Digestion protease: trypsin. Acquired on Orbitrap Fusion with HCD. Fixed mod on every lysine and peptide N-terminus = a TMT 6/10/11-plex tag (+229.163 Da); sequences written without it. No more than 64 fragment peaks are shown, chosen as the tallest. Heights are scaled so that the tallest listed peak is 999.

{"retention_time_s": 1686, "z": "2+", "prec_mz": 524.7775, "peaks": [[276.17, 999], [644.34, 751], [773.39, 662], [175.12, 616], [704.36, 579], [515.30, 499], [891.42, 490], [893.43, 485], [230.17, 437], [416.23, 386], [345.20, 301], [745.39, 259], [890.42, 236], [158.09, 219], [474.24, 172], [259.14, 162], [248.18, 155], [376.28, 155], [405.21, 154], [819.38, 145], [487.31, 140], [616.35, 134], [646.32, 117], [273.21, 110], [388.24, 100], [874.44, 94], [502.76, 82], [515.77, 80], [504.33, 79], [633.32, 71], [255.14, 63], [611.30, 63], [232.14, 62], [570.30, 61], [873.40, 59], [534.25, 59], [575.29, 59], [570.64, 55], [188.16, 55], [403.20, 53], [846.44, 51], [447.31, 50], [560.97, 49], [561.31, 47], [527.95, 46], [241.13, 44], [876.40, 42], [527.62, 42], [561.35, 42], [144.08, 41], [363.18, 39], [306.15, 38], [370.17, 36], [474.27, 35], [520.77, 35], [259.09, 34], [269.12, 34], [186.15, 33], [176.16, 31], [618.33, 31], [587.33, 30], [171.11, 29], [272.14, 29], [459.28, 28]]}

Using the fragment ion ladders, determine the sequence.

For precursor m/z 524.7775 and charge 2+: neutral mass 1047.540 Da.

Beginning at water plus a proton (19.018), read the y ions from the C-terminus:
y1 175.12: +156.10 = R
y2 276.17: +101.05 = T
y3 405.21: +129.04 = E
y4 534.25: +129.04 = E
y5 633.32: +99.07 = V
y6 704.36: +71.04 = A
From the final y ion to the full peptide (MH+): 344.19 = D with the terminal +229.16

The b ions, taken from the N-terminus, build up from a proton (1.007):
b1 345.20: +344.19 = D with the terminal +229.16
b2 416.23: +71.03 = A
b3 515.30: +99.07 = V
b4 644.34: +129.04 = E
b5 773.39: +129.05 = E
b6 874.44: +101.05 = T
From the final b ion to the full peptide (MH+, water subtracted): 156.10 = R

The match is DAVEETR (calculated mass 1047.540 Da).

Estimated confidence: confident
Fragment annotation:
  276.17 y2
  644.34 b4
  773.39 b5
  175.12 y1
  704.36 y6
  515.30 b3
  230.17 cleaved tag
  416.23 b2
  345.20 b1
  745.39 a5
  158.09 y1-NH3
  259.14 y2-NH3
  405.21 y3
  487.31 a3
  616.35 a4
  388.24 a2
  874.44 b6
  515.77 precursor-H2O(2+)
  633.32 y5
  534.25 y4
  846.44 a6
  259.09 EE internal
  171.11 AV internal